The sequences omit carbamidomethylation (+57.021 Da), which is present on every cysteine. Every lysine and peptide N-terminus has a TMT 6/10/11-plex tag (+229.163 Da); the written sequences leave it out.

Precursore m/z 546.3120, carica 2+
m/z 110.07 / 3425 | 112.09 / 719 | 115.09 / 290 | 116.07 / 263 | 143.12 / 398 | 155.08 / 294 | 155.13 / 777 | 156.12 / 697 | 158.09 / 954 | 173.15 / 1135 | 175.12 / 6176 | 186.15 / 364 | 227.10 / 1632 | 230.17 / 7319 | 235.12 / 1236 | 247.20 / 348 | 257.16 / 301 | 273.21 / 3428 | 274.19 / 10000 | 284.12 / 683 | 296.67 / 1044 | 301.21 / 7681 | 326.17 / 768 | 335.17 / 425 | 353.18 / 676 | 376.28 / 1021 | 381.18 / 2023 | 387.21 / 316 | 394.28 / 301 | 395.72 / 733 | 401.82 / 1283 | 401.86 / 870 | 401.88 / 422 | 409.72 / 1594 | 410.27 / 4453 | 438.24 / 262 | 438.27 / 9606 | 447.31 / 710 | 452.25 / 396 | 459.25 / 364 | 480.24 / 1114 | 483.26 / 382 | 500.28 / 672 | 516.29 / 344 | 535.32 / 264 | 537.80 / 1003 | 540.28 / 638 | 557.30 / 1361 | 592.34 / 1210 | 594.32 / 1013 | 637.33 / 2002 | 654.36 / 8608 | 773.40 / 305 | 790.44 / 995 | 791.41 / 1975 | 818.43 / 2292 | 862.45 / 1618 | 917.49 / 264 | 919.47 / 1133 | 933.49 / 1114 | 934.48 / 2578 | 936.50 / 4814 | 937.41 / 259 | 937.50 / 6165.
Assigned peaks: [(175.12, "y1"), (274.19, "y2"), (500.28, "y4"), (557.30, "y5"), (654.36, "y6"), (791.41, "y7"), (301.21, "b1"), (438.27, "b2"), (535.32, "b3"), (592.34, "b4"), (296.67, "b4 2+"), (818.43, "b6"), (409.72, "b6 2+"), (459.25, "b7 2+"), (158.09, "y1-NH3"), (257.16, "y2-NH3"), (483.26, "y4-NH3"), (540.28, "y5-NH3"), (637.33, "y6-NH3"), (773.40, "y7-H2O"), (387.21, "y7-H2O 2+"), (273.21, "a1"), (410.27, "a2"), (790.44, "a6"), (537.80, "precursor-NH3 2+"), (155.08, "int(PG)"), (227.10, "int(PE)"), (235.12, "int(HP)"), (284.12, "int(GPE)"), (326.17, "int(PEV)"), (381.18, "int(PGPE)"), (480.24, "int(PGPEV)"), (110.07, "imm(H)"), (112.09, "imm(R-NH3)"), (230.17, "tag ion")]
Match: AHPGPEVR
Estimated probability: 99%
Elemental formula: C45[13C]4H79N14[15N]O13
Calculated monoisotopic mass: 1090.6086 Da
Bond coverage: 6 of 7
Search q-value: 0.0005
Observed mass: 1090.609 Da
Residues whose order the peaks leave open: P5-E6

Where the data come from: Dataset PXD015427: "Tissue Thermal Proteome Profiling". The material is from Rattus norvegicus. The digesting enzyme was trypsin. Spectra were recorded on Q Exactive using HCD fragmentation.